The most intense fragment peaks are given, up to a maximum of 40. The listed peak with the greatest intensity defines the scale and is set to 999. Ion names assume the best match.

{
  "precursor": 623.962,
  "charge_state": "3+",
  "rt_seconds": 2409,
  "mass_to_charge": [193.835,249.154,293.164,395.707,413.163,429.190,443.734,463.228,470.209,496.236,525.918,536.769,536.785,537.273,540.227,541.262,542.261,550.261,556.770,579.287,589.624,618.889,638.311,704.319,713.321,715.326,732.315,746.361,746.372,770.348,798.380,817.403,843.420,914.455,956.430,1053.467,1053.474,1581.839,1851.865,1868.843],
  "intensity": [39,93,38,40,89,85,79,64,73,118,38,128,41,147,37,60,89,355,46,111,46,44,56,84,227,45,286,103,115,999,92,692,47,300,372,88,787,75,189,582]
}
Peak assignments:
| m/z | ion |
|---|---|
| 463.228 | y4 |
| 550.261 | y5 |
| 713.321 | y6 |
| 770.348 | y7 |
| 956.430 | y8 |
| 1053.474 | y9 |
| 746.372 | b6 |
| 817.403 | b7 |
| 914.455 | b8 |
| 579.287 | b10(2+) |
| 704.319 | b12(2+) |
| 470.209 | y8-NH3(2+) |
| 542.261 | b9-NH3(2+) |
| 249.154 | a2 |
| 413.163 | internal-PEDA |
Call: LYKPEDAPWGYSC[Carbamidomethyl]VGK
Match confidence: high
Bonds covered: 7 of 15 | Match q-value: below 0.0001 | Measured neutral mass: 1868.864 Da

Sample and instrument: Proteolysis: trypsin.